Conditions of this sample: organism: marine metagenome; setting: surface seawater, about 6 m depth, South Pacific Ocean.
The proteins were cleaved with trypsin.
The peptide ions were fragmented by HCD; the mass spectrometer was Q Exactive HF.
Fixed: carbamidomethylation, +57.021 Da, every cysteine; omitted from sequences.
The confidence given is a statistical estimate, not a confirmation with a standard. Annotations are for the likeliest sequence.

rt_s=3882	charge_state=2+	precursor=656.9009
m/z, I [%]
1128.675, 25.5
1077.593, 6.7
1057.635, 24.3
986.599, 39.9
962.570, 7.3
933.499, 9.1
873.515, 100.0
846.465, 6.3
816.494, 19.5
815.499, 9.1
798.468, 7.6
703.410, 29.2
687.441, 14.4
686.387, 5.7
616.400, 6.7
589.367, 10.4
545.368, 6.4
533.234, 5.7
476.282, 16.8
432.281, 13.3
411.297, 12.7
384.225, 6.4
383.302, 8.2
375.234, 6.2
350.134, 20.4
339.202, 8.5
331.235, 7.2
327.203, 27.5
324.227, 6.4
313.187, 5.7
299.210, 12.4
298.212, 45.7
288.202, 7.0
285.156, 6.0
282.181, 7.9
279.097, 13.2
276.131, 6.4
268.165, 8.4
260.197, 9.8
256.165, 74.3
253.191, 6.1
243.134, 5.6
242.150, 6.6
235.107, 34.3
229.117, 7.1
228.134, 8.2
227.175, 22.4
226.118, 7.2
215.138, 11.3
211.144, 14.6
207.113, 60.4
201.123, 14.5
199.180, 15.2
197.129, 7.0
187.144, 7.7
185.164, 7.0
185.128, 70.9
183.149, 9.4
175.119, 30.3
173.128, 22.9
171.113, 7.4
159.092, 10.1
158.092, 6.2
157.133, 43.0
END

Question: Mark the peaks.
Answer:
873.515	y8+
256.165	b3+
185.128	b2+
157.133	a2+
986.599	y9+
175.119	y1+
703.410	y6+
327.203	b4+
1128.675	y11+
1057.635	y10+
173.128	int. SI-CO
816.494	y7+
476.282	y4+
201.123	int. SI
299.210	a4+
215.138	int. IT
589.367	y5+
228.134	int. LN
187.144	int. IT-CO
171.113	int. LG
288.202	y2+
197.129	int. IT-H2O
242.150	int. ALG
375.234	y3+
158.092	y1-NH3+
285.156	int. GLN
686.387	y6-NH3+
313.187	int. AALG

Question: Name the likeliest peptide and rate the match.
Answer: ALAALGLNITSIR
Probability: 99%

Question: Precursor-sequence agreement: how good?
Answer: Calculated m/z: 656.9010; error: -0.1 ppm.